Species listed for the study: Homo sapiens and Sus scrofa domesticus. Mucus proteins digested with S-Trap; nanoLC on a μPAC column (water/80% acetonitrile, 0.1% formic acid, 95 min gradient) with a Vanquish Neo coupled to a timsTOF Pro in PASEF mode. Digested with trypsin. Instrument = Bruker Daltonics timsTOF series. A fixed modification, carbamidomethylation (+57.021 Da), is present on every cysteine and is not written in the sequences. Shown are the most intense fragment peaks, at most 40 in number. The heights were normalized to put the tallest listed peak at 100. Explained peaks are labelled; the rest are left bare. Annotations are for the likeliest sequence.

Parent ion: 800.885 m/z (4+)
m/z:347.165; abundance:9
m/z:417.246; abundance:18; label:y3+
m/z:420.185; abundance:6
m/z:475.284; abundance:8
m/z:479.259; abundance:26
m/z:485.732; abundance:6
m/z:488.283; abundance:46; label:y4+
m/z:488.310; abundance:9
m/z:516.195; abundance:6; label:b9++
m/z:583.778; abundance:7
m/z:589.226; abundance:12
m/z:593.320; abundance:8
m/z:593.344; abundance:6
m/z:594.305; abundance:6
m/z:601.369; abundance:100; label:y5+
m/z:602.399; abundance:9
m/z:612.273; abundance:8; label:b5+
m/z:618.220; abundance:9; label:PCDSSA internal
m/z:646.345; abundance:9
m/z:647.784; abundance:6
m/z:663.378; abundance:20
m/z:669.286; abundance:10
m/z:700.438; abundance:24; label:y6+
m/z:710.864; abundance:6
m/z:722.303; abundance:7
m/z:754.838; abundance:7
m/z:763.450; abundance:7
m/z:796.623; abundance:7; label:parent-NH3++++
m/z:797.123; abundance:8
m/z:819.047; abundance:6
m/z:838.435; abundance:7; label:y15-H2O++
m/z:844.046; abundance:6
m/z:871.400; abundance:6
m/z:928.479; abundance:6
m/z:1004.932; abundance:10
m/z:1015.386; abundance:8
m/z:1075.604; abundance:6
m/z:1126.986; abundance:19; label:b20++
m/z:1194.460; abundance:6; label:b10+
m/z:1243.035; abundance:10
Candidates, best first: {"[Gln->pyro-Glu]-QYTVHGDCSYVLTKPCDSSAFTVLAELR": "90%"}
Formula: C140H214N36O46S2 | Theoretical neutral mass: 3199.4954 Da | Matched intensity: 50% | Cleavages seen: 8 of 27 | Protein match: Mucin-5AC (MUC5AC, P98088) | Measured neutral mass: 3199.511 Da | Order not shown by the fragments: Q1-H5, G6-S9, V11-A20, F21-T22, E26-R28